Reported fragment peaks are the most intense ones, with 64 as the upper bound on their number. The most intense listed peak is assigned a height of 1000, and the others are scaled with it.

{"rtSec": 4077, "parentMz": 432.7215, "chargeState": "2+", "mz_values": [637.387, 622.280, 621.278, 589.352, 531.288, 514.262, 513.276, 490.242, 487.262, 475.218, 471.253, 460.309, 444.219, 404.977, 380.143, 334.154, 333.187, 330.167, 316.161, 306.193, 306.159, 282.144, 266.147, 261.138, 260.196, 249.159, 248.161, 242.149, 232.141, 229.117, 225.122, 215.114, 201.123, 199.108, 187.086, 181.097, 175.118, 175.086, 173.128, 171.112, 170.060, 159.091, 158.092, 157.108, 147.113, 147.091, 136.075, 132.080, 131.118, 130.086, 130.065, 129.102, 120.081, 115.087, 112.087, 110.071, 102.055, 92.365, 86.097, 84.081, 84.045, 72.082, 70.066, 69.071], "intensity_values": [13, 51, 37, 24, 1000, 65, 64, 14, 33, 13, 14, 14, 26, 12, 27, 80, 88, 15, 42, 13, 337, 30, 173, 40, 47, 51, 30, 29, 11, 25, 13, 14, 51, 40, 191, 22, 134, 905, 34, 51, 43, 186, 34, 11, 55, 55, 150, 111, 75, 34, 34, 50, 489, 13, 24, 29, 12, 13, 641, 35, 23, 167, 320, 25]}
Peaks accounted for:
P immonium: 70.066
R-NH3 immonium: 112.087
F immonium: 120.081
y1-H2O: 157.108
y1-NH3: 158.092
W immonium: 159.091
int(PT-CO): 171.112
y1: 175.118
int(PT-H2O): 181.097
int(PT): 199.108
y2-NH3: 215.114
y2: 232.141
y5^2: 266.147
a2: 306.159
y3-NH3: 316.161
y3: 333.187
b2: 334.154
y5-H2O: 513.276
y5-NH3: 514.262
y5: 531.288
Putative IDs: {"FWPTTGR": 0.90}
Calculated mass: 863.4290 Da
Precursor mass error: -0.6 ppm

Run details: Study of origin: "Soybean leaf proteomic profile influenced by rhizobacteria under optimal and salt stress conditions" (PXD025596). Derived from Glycine max. Digestion enzyme: trypsin. Mass spectrometer used: Q Exactive HF.